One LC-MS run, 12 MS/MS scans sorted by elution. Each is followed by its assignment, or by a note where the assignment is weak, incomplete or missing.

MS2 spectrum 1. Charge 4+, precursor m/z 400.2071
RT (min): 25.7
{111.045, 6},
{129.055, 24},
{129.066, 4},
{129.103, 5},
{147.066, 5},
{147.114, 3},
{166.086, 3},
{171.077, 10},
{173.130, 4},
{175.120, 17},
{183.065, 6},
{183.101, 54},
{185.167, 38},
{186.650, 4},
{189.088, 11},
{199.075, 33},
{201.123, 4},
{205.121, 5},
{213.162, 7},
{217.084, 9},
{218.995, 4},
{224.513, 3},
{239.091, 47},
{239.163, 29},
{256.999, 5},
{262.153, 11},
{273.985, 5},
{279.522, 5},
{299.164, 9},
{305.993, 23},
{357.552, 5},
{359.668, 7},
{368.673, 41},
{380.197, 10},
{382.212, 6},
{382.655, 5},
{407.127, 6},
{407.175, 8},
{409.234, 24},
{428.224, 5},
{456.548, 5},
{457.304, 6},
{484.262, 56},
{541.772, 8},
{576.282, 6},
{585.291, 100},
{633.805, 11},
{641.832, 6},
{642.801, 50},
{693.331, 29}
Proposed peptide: IVTDSN[+0.9840]SRVSEPHR
Certainty: confident
Theoretical neutral mass: 1596.7856 Da; Bond coverage: 7 of 13
Assigned peaks: 175.12 y1, 409.23 y3, 205.12 y3++, 484.26 y8++, 541.77 y9++, 585.29 y10++, 642.80 y11++, 693.33 y12++, 213.16 b2, 576.28 y10-H2O++, 633.81 y11-H2O++, 185.17 a2, 189.09 int(TD-CO), 199.08 int(TD-H2O), 217.08 int(TD)

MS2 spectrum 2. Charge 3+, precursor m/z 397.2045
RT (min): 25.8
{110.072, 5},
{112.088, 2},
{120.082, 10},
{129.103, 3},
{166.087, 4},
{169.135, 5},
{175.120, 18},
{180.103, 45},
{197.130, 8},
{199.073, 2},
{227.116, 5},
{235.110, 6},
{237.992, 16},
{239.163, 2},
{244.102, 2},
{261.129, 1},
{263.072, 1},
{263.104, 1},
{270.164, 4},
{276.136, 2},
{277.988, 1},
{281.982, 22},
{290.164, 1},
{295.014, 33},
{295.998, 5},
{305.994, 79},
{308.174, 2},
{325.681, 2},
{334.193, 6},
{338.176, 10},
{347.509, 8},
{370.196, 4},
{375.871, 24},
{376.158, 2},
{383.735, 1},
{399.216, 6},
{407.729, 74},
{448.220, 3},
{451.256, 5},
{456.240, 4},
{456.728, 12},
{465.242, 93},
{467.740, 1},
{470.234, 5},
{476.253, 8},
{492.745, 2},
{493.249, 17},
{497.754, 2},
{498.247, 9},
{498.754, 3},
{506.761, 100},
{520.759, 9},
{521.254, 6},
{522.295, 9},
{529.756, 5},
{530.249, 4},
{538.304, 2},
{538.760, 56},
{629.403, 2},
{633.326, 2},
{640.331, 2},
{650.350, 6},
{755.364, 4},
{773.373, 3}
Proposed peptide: LM[+15.9949]DFQAHRR
Certainty: confident
Theoretical neutral mass: 1188.5822 Da; Bond coverage: 6 of 8
Assigned peaks: 175.12 y1, 270.16 y4++, 334.19 y5++, 407.73 y6++, 465.24 y7++, 538.76 y8++, 261.13 b2, 376.16 b3, 451.26 y3-NH3, 522.30 y4-NH3, 650.35 y5-NH3, 325.68 y5-NH3++, 399.22 y6-NH3++, 456.24 y7-H2O++, 456.73 y7-NH3++, 506.76 y8-CH4SO++, 529.76 y8-H2O++, 530.25 y8-NH3++, 197.13 b2-CH4SO, 375.87 p-CH4SO+++, 235.11 int(DF-CO), 263.07 int(M[+15.9949]D), 263.10 int(DF), 276.14 int(FQ), 110.07 Imm-H, 112.09 Imm-R-NH3, 120.08 Imm-F

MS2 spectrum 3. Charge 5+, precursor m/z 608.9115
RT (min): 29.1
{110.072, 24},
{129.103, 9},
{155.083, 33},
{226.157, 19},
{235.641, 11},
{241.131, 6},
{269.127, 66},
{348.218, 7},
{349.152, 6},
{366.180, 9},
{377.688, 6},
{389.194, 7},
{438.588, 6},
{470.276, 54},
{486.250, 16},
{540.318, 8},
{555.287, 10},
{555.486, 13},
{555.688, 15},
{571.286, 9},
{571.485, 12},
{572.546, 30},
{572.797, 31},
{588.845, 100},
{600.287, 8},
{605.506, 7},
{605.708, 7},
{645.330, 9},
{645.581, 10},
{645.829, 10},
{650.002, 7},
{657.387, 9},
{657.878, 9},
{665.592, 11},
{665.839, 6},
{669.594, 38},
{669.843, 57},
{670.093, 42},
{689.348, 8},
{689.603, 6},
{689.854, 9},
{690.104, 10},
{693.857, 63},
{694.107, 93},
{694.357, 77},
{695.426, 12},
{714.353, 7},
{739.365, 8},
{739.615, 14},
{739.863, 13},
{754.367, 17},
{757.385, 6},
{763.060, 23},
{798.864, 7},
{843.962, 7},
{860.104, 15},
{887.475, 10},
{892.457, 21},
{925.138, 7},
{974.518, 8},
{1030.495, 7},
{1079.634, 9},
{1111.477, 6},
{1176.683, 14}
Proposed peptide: PGNPPPGHPGGQSSSGTSQHPPSLSPKPPTR
Certainty: probable
Theoretical neutral mass: 3039.4911 Da; Bond coverage: 13 of 30
Assigned peaks: 470.28 y4, 235.64 y4++, 695.43 y6, 348.22 y6++, 1079.63 y10, 540.32 y10++, 1176.68 y11, 588.85 y11++, 438.59 y12+++, 843.96 y16++, 887.48 y17++, 650.00 y19+++, 763.06 y23+++, 860.10 y26+++, 892.46 y27+++, 555.29 y28^5, 155.08 b2, 269.13 b3, 366.18 b4, 754.37 b8, 377.69 b8++, 349.15 b4-NH3, 600.29 b7-NH3, 241.13 a3, 605.51 p-NH3^5, 226.16 int(PK), 389.19 int(PPGH), 486.25 int(PPPGH), 110.07 Imm-H, 555.49 y28^5 iso1, 555.69 y28^5 iso2, 605.71 p-NH3^5 iso1

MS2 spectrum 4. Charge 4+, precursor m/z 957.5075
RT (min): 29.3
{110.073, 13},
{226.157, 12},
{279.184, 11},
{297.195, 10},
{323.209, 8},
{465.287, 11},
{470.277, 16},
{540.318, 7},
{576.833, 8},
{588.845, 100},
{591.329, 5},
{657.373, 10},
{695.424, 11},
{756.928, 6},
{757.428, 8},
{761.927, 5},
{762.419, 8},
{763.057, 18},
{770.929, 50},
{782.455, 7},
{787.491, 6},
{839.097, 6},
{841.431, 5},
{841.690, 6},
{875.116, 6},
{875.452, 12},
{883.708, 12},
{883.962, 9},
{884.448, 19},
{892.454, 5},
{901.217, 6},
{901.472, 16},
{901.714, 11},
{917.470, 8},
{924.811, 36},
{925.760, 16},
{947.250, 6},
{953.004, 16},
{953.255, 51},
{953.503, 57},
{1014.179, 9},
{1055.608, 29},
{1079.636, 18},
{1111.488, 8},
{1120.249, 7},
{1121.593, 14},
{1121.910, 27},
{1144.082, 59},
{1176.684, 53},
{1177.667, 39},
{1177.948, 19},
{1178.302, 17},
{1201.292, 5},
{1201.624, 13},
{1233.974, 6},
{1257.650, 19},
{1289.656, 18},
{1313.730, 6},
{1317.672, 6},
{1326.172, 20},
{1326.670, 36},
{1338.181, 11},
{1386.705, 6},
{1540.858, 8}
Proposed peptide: KPAPAPPKPGNPPPGHPGGQSSSGTSQHPPSLSPKPPTR
Certainty: probable
Theoretical neutral mass: 3825.9663 Da; Bond coverage: 14 of 38
Assigned peaks: 470.28 y4, 695.42 y6, 782.46 y7, 1079.64 y10, 540.32 y10++, 1176.68 y11, 588.85 y11++, 1313.73 y12, 657.37 y12++, 1144.08 y23++, 763.06 y23+++, 1289.66 y26++, 1338.18 y27++, 892.45 y27+++, 1386.71 y28++, 924.81 y28+++, 1014.18 y31+++, 1121.59 y34+++, 1201.29 y37+++, 901.22 y37++++, 226.16 b2, 297.20 b3, 465.29 b5, 787.49 b8, 1055.61 b11, 576.83 b12++, 1540.86 b16, 770.93 b16++, 1257.65 b27++, 1326.17 b28++, 884.45 b28+++, 279.18 b3-H2O, 761.93 b16-H2O++, 762.42 b16-NH3++, 1317.67 b28-NH3++, 953.00 p-H2O++++, 953.26 p-NH3++++, 323.21 int(PPK), 591.33 int(PPKPGN), 110.07 Imm-H, 901.47 y37++++ iso1, 953.50 p-NH3++++ iso1, 1201.62 y37+++ iso1, 1326.67 b28++ iso1

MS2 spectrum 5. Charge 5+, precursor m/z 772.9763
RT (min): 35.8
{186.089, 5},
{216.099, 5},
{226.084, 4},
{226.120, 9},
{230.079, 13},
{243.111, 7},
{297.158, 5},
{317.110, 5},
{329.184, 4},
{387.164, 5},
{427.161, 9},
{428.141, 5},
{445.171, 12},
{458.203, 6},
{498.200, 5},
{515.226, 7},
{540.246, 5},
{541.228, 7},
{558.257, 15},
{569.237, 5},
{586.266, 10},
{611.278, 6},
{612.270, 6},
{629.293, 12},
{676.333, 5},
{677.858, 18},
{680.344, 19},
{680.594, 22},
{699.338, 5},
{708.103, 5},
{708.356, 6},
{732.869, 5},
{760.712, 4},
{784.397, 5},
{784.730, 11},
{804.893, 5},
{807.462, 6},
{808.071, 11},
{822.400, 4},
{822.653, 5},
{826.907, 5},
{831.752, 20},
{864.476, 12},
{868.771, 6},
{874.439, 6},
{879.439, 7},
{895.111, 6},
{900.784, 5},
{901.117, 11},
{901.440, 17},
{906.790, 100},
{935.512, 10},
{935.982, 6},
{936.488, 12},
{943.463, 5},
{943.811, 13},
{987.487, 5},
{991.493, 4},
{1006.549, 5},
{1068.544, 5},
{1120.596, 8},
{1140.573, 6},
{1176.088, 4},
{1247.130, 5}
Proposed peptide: NN[+0.9840]SQIASGQNQPQAAAGSHQLSMGQPHNAAGPSPHTLR
Certainty: likely
Not ruled out: N[+0.9840]NSQIASGQNQPQAAAGSHQLSMGQPHNAAGPSPHTLR (unlikely)
Assigned peaks for the leading candidate: 807.46 y7, 864.48 y8, 935.51 y9, 1006.55 y10, 1120.60 y11, 677.86 y13++, 879.44 y17++, 935.98 y18++, 1068.54 y20++, 1140.57 y22++, 760.71 y22+++, 1176.09 y23++, 784.40 y23+++, 808.07 y24+++, 1247.13 y25++, 831.75 y25+++, 874.44 y26+++, 906.79 y27+++, 987.49 y29+++, 230.08 b2, 317.11 b3, 445.17 b4, 558.26 b5, 629.29 b6, 826.91 y16-H2O++, 991.49 y19-NH3++, 427.16 b4-H2O, 428.14 b4-NH3, 540.25 b5-H2O, 541.23 b5-NH3, 611.28 b6-H2O, 612.27 b6-NH3, 186.09 int(GQ), 216.10 int(SQ), 226.12 int(QP), 243.11 int(QN), 297.16 int(PQA), 329.18 int(SQI), 387.16 int(SGQN), 784.73 y23+++ iso1, 936.49 y18++ iso1

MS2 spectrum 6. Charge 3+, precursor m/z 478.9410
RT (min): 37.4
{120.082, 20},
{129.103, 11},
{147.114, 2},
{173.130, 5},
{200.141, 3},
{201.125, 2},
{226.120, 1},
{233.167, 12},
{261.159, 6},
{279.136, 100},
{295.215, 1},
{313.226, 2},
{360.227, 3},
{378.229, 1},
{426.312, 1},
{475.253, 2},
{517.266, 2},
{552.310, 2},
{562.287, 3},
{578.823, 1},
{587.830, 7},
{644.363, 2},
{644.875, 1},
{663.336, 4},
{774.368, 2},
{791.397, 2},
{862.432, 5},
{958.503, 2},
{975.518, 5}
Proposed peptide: FLAKLAQTSDVNK
Certainty: confident
Theoretical neutral mass: 1433.7878 Da; Bond coverage: 11 of 12
Assigned peaks: 147.11 y1, 360.23 y3, 475.25 y4, 562.29 y5, 663.34 y6, 791.40 y7, 862.43 y8, 975.52 y9, 552.31 y10++, 261.16 b2, 587.83 b11++, 129.10 y1-H2O, 774.37 y7-NH3, 378.23 b7-NH3++, 578.82 b11-H2O++, 233.17 a2, 313.23 int(LAK), 426.31 int(LAKL), 120.08 Imm-F

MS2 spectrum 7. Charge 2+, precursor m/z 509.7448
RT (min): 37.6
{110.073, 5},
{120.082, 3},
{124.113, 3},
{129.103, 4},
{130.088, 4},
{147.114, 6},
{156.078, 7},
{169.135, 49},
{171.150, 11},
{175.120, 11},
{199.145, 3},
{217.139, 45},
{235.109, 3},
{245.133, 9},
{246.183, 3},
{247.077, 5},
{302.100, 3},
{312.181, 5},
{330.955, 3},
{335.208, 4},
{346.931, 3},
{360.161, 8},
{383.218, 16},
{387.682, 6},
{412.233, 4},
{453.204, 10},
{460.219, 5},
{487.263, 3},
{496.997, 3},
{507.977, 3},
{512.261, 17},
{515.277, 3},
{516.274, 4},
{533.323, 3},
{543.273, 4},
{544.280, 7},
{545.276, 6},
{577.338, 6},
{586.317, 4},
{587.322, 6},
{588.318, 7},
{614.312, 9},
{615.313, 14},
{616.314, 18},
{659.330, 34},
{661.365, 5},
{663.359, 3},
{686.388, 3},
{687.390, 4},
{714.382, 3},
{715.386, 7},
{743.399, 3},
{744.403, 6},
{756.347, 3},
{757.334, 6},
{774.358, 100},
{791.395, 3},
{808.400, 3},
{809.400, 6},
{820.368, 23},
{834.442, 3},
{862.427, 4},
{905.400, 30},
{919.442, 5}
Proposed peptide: LMDFQ[+0.9840]AHR
Certainty: confident
Theoretical neutral mass: 1017.4702 Da; Bond coverage: 7 of 7
Assigned peaks: 175.12 y1, 312.18 y2, 383.22 y3, 512.26 y4, 659.33 y5, 774.36 y6, 387.68 y6++, 905.40 y7, 453.20 y7++, 245.13 b2, 360.16 b3, 756.35 y6-H2O, 757.33 y6-NH3, 217.14 a2, 247.08 int(MD), 110.07 Imm-H, 120.08 Imm-F

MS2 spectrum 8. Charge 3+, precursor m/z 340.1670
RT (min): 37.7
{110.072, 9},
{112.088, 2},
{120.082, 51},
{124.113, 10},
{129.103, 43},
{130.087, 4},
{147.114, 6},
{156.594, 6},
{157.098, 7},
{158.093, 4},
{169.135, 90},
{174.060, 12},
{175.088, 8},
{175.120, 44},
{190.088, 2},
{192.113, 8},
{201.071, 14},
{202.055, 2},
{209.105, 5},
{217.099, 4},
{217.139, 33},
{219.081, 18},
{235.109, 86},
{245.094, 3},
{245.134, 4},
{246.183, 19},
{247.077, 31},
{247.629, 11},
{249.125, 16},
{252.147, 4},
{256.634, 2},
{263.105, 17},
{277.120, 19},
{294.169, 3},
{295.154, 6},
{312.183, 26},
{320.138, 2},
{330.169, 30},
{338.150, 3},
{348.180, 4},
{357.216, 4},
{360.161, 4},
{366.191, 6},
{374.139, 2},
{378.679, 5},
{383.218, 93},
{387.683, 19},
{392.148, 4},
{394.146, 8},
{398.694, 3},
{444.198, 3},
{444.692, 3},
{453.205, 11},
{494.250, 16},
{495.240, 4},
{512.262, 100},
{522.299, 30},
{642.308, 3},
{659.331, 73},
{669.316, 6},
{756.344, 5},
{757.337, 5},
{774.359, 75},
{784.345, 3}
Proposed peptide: LMDFQ[+0.9840]AHR
Certainty: confident
Theoretical neutral mass: 1017.4702 Da; Bond coverage: 7 of 7
Assigned peaks: 175.12 y1, 312.18 y2, 156.59 y2++, 383.22 y3, 192.11 y3++, 512.26 y4, 256.63 y4++, 659.33 y5, 330.17 y5++, 774.36 y6, 387.68 y6++, 453.21 y7++, 245.13 b2, 360.16 b3, 158.09 y1-NH3, 294.17 y2-H2O, 295.15 y2-NH3, 366.19 y3-NH3, 494.25 y4-H2O, 495.24 y4-NH3, 642.31 y5-NH3, 756.34 y6-H2O, 757.34 y6-NH3, 378.68 y6-H2O++, 444.20 y7-H2O++, 444.69 y7-NH3++, 217.14 a2, 209.11 int(AH), 219.08 int(MD-CO), 235.11 int(DF-CO), 247.08 int(MD), 249.13 int(FQ[+0.9840]-CO), 263.11 int(DF), 277.12 int(FQ[+0.9840]), 338.15 int(Q[+0.9840]AH), 392.15 int(DFQ[+0.9840]), 394.15 int(MDF), 110.07 Imm-H, 112.09 Imm-R-NH3, 120.08 Imm-F

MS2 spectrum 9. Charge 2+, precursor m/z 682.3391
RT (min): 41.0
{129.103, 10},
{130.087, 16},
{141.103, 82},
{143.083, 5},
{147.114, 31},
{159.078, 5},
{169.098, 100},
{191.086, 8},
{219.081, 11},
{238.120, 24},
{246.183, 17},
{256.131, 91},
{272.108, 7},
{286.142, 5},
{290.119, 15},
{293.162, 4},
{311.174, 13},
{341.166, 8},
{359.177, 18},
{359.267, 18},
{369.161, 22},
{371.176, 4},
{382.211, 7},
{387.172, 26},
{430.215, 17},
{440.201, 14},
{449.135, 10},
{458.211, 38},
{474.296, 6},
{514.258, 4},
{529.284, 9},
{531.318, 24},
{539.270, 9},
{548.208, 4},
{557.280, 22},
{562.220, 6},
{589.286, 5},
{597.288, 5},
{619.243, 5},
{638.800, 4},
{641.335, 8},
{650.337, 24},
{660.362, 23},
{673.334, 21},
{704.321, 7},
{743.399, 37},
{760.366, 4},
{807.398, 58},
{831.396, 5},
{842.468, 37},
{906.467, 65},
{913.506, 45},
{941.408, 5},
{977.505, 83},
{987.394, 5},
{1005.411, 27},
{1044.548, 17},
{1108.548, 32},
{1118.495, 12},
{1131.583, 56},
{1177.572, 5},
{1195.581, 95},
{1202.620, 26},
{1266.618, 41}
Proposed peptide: PASMAVM[+15.9949]EGDLVK
Certainty: confident
Theoretical neutral mass: 1362.6523 Da; Bond coverage: 12 of 12
Assigned peaks: 147.11 y1, 246.18 y2, 359.27 y3, 474.30 y4, 531.32 y5, 660.36 y6, 807.40 y7, 906.47 y8, 977.51 y9, 1108.55 y10, 1195.58 y11, 1266.62 y12, 169.10 b2, 256.13 b3, 387.17 b4, 458.21 b5, 557.28 b6, 704.32 b7, 1005.41 b10, 1118.50 b11, 129.10 y1-H2O, 130.09 y1-NH3, 743.40 y7-CH4SO, 842.47 y8-CH4SO, 913.51 y9-CH4SO, 1044.55 y10-CH4SO, 1131.58 y11-CH4SO, 1177.57 y11-H2O, 589.29 y11-H2O++, 1202.62 y12-CH4SO, 238.12 b3-H2O, 369.16 b4-H2O, 440.20 b5-H2O, 539.27 b6-H2O, 941.41 b10-CH4SO, 987.39 b10-H2O, 141.10 a2, 359.18 a4, 430.22 a5, 529.28 a6, 650.34 p-CH4SO++, 673.33 p-H2O++, 159.08 int(AS), 191.09 int(SM-CO), 219.08 int(SM), 272.11 int(ASM-H2O), 286.14 int(GDL), 290.12 int(ASM), 449.14 int(M[+15.9949]EGD)

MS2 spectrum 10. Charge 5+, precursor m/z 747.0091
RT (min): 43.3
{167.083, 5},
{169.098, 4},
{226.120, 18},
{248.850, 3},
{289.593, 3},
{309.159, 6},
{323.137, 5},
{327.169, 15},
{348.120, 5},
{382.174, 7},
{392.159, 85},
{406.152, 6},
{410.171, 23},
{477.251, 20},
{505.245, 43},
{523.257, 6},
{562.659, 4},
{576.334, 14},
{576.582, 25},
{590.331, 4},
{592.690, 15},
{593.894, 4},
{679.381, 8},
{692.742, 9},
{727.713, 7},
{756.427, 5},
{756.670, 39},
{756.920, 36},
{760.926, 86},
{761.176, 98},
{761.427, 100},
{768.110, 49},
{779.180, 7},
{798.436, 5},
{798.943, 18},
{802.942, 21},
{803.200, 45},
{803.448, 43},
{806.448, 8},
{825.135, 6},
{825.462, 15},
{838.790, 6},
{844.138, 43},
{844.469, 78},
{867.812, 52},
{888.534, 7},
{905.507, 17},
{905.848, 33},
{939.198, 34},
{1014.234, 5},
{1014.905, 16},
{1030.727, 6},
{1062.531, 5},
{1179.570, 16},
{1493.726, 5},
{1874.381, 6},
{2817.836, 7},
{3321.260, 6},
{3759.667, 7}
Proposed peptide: [-17.0265]-QNPSLPAPQTLAGGNPETAQPHAGTLPRPRPVPKPR
Certainty: probable
Theoretical neutral mass: 3729.9816 Da; Bond coverage: 12 of 35
Assigned peaks: 888.53 y16++, 592.69 y16+++, 692.74 y19+++, 768.11 y21+++, 825.14 y23+++, 844.14 y24+++, 867.81 y25+++, 905.51 y26+++, 939.20 y27+++, 1014.23 y29+++, 323.14 b3, 410.17 b4, 523.26 b5, 392.16 b4-H2O, 505.25 b5-H2O, 382.17 a4, 309.16 int(PQT-H2O), 327.17 int(PQT), 825.46 y23+++ iso1, 844.47 y24+++ iso1, 905.85 y26+++ iso1

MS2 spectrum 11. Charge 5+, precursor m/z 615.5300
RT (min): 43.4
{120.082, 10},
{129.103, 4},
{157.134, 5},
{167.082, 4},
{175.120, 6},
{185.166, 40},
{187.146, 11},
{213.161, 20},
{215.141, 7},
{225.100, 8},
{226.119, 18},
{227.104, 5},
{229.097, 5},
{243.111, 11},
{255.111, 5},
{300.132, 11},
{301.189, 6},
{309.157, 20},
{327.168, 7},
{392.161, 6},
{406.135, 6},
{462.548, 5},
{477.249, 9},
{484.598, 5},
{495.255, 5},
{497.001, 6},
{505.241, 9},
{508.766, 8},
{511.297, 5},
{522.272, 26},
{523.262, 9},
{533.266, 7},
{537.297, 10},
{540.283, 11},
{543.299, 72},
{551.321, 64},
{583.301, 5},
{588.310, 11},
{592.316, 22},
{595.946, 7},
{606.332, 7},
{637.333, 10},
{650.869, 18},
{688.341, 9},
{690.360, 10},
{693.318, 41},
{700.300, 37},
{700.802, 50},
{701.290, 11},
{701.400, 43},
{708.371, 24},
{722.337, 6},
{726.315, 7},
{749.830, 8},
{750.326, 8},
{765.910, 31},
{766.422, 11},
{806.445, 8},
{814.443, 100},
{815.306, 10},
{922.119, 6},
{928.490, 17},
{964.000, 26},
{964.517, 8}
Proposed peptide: QNPSLPAPQTLAGGNPETAQPHAGTLPRPR
Certainty: probable
Theoretical neutral mass: 3072.5853 Da; Bond coverage: 12 of 29
Assigned peaks: 175.12 y1, 551.32 y10++, 650.87 y12++, 701.40 y13++, 765.91 y14++, 814.44 y15++, 543.30 y15+++, 928.49 y18++, 964.00 y19++, 243.11 b2, 540.28 b5, 637.33 b6, 708.37 b7, 225.10 b2-H2O, 522.27 b5-H2O, 523.26 b5-NH3, 690.36 b7-H2O, 187.15 int(TL-CO), 215.14 int(TL), 226.12 int(PQ), 227.10 int(PE), 229.10 int(GGN), 300.13 int(AGGN), 309.16 int(PQT-H2O), 327.17 int(PQT)

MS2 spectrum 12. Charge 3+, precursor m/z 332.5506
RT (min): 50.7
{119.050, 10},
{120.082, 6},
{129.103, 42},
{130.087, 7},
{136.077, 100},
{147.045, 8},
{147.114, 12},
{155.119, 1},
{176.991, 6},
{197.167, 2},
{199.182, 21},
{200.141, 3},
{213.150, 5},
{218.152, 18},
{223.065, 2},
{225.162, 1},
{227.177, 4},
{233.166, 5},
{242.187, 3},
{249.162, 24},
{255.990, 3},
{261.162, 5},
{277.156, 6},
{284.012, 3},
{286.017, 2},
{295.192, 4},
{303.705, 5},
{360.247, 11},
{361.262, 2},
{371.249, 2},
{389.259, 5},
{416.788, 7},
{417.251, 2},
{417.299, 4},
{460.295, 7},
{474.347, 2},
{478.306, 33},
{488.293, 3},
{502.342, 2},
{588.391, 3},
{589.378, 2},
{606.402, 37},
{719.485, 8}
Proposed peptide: YLIKFLAK
Certainty: confident
Theoretical neutral mass: 994.6215 Da; Bond coverage: 6 of 7
Assigned peaks: 147.11 y1, 218.15 y2, 478.31 y4, 606.40 y5, 303.71 y5++, 719.49 y6, 360.25 y6++, 416.79 y7++, 277.16 b2, 129.10 y1-H2O, 130.09 y1-NH3, 200.14 y2-H2O, 460.30 y4-H2O, 589.38 y5-NH3, 295.19 y5-NH3++, 249.16 a2, 199.18 int(LI-CO), 227.18 int(LI), 233.17 int(FL-CO), 242.19 int(IK), 261.16 int(FL), 389.26 int(IKF), 502.34 int(LIKF), 120.08 Imm-F, 136.08 Imm-Y

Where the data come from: The sample originates from Homo sapiens. Cleaved with trypsin. How were the ions fragmented? By HCD.